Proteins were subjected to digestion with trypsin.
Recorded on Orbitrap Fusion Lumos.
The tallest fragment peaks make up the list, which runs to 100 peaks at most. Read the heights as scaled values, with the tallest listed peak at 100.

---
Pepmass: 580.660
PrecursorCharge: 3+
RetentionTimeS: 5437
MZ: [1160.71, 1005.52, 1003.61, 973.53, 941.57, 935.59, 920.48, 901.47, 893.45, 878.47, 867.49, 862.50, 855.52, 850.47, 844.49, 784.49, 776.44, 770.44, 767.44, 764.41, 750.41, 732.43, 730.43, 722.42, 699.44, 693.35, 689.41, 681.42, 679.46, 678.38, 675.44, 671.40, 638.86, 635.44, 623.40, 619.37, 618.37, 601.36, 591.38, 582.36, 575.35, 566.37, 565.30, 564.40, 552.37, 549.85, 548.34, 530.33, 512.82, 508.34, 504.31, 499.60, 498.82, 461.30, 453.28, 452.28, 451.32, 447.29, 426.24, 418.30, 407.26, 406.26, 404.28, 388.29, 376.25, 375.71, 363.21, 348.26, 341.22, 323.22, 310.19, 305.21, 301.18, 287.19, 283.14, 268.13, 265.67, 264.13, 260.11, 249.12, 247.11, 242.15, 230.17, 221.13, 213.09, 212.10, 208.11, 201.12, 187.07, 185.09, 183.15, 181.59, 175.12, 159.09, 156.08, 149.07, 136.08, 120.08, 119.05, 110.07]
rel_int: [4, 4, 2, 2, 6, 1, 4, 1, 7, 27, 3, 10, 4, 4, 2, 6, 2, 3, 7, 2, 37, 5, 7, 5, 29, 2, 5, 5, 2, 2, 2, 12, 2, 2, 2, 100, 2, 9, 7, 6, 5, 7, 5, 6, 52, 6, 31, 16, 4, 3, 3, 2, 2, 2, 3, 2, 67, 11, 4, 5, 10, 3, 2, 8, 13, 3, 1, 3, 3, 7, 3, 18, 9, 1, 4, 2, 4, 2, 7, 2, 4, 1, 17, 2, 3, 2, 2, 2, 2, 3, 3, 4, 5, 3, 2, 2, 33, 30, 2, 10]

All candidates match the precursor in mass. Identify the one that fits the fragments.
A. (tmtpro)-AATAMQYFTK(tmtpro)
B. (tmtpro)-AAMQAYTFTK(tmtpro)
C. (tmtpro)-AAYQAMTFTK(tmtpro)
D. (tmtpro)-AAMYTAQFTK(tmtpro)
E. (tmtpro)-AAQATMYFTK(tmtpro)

Answer: A

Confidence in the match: almost certain, 99%
Labelled peaks: 619.37 is b4, 451.32 is y1, 552.37 is y2, 750.41 is b5, 136.08 is imm Y, 548.34 is b3, 120.08 is imm F, 699.44 is y3, 878.47 is b6, 305.21 is cleaved tag, 530.33 is b3-H2O, 376.25 is b1, 447.29 is b2, 862.50 is y4, 601.36 is b4-H2O, 591.38 is a4, 260.11 is int. MQ, 681.42 is y3-H2O, 722.42 is a5, 850.47 is a6, 341.22 is y3-H2O(2+), 348.26 is a1, 973.53 is y5-NH3, 844.49 is y4-H2O, 221.13 is int. FT-CO, 249.12 is int. FT